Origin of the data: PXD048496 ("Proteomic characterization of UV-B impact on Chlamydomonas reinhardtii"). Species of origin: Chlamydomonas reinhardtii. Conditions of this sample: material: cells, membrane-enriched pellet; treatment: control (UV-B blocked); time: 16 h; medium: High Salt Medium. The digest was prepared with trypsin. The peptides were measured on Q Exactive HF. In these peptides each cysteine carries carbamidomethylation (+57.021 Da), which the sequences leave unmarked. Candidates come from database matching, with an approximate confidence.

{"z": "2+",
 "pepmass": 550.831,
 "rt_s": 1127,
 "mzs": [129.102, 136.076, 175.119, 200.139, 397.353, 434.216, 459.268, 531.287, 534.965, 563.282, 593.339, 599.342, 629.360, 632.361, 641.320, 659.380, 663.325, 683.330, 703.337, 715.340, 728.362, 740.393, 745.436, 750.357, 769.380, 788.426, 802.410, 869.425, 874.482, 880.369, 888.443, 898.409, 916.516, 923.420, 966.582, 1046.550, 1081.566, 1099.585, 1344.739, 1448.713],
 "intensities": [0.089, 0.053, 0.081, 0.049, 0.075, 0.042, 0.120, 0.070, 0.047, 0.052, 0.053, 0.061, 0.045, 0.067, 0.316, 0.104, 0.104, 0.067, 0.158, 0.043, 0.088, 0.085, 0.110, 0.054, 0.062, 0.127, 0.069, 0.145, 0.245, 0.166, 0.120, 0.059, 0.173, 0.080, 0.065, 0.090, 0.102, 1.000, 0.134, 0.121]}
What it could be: {"LLELEKVEK": "90%"}
Theoretical neutral mass: 1099.6489 Da | Explained intensity: 11% | Observed mass: 1099.647 Da | Residues whose order the peaks leave open: E5-K9
Fragment assignments: 129.102 is y1-H2O+, 632.361 is y5+, 745.436 is y6+, 874.482 is y7+